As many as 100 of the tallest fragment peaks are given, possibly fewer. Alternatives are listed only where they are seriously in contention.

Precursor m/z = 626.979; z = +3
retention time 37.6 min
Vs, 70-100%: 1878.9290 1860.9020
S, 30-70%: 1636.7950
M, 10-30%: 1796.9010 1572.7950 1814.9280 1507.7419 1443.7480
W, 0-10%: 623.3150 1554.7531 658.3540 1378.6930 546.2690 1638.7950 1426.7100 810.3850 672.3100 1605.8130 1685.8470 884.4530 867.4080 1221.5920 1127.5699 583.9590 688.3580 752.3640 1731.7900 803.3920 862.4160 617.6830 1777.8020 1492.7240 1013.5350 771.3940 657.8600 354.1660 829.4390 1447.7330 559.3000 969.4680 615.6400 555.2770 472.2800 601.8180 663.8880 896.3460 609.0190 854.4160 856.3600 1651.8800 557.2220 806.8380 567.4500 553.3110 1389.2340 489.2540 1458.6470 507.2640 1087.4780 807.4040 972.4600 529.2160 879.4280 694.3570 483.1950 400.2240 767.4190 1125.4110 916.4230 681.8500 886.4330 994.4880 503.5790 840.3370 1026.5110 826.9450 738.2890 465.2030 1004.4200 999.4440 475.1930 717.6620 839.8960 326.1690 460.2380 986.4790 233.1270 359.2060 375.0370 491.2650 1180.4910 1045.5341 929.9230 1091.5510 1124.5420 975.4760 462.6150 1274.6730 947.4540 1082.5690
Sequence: ELEELRDKNESLTM(ox)R
Reliability: 0.99
Other candidates: none close
Calculated mass: 1877.9153 Da; Intensity explained: 44%; Bonds covered: 9 of 14; Protein: Nuclear mitotic apparatus protein 1 (NUMA1, Q14980); Location: 277-291; Protein's organism: Homo sapiens; Observed mass: 1877.915 Da
Marked peaks:
b(3)-18 354.17
b(8)^2+ 507.26
y(9)-18^2+ 546.27
y(9)^2+ 555.28
y(14)^3+ 583.96
y(5) 623.32
y(6)-64 688.36
y(6) 752.36
y(13)-17^2+ 810.39
b(7)-18 867.41
y(8) 994.49
b(8) 1013.54
b(9) 1127.57
y(11) 1378.69
y(12)-64 1443.75
y(12) 1507.74
y(13)-64 1572.80
y(13) 1636.80
parent 1878.93

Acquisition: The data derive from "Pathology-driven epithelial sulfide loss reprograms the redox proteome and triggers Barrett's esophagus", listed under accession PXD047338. Species sampled: Homo sapiens. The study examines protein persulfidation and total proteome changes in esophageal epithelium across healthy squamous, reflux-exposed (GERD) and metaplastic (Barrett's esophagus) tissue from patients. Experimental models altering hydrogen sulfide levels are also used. Recorded for this sample: material: esophageal biopsy. The proteins were cleaved with trypsin. Mass spectrometer used: timsTOF Pro 2.